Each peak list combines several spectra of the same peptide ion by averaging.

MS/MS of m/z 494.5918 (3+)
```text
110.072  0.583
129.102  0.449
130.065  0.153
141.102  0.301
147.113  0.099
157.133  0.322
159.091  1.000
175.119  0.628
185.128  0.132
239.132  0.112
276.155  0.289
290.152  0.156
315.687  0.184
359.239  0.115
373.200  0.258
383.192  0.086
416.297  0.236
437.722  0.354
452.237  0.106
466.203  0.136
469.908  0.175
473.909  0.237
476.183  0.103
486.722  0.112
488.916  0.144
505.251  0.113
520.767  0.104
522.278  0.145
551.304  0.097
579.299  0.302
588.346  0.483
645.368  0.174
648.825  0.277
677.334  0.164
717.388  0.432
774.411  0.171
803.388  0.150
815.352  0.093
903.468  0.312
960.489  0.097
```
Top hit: KGQAH(+57.02)WEGDIKR, fairly confident, 95%
Chemical formula: C64H100N22O19
Bonds covered: 7 of 11
Residues the ladder does not order: Q3-H5, G8-D9, I10-K11
Fragment annotation: Imm-H 110.07 | Imm-W 159.09 | y1 175.12 | b5^2+ 290.15 | b6^2+ 383.19 | y3 416.30 | y7^2+ 452.24 | precursor-17^3+ 488.92 | a5 551.30 | b5 579.30 | y5 588.35 | y10^2+ 648.83 | y11^2+ 677.33 | y6 717.39 | y7 903.47

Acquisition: In terms of species, the sample is from Escherichia coli. Fragmented by HCD.